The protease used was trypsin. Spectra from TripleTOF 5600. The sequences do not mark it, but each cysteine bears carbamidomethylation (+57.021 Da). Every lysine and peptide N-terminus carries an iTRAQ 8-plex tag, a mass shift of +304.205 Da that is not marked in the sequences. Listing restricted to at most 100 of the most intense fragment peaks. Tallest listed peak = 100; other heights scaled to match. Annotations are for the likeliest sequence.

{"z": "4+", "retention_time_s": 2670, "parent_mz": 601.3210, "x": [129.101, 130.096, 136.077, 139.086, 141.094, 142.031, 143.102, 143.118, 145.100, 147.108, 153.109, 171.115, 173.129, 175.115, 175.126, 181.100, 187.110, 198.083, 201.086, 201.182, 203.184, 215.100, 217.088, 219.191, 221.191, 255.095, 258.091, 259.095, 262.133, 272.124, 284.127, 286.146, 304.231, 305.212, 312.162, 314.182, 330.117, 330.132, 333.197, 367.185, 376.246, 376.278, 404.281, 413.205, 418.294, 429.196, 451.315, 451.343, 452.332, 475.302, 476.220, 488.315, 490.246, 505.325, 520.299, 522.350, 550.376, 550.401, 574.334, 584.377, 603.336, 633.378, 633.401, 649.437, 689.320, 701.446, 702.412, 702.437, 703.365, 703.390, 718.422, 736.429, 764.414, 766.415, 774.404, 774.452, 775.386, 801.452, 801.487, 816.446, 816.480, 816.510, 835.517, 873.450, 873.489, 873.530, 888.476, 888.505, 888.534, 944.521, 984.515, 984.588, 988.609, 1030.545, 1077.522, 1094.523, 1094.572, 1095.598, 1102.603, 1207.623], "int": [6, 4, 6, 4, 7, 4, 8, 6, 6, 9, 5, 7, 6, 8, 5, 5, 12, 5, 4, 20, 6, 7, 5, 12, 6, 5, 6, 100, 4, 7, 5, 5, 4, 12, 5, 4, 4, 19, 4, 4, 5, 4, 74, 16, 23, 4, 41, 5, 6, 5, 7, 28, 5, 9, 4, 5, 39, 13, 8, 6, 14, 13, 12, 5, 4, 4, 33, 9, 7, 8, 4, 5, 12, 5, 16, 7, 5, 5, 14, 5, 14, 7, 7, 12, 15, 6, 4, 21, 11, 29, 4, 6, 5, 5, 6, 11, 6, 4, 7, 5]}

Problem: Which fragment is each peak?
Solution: {"451.315": "y1+", "550.376": "y2+", "418.294": "b1+", "633.378": "b3+", "764.414": "b4+", "305.212": "cleaved tag", "1094.523": "b7+", "505.325": "b2+", "703.390": "y11-H2O++", "835.517": "y5+", "1077.522": "b7-NH3+", "736.429": "a4+", "1207.623": "b8+", "984.515": "y16-NH3++"}

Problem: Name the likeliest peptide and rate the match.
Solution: LSQMNTDLFGGVDAVVK
Reliability: 99%
Looks chimeric with: VPTVDVSVVDLTVR/3 at m/z 601.67, with y4+ 488.315, b4+ 701.446, y6+ 702.412, y8+ 888.505, y10+ 1102.603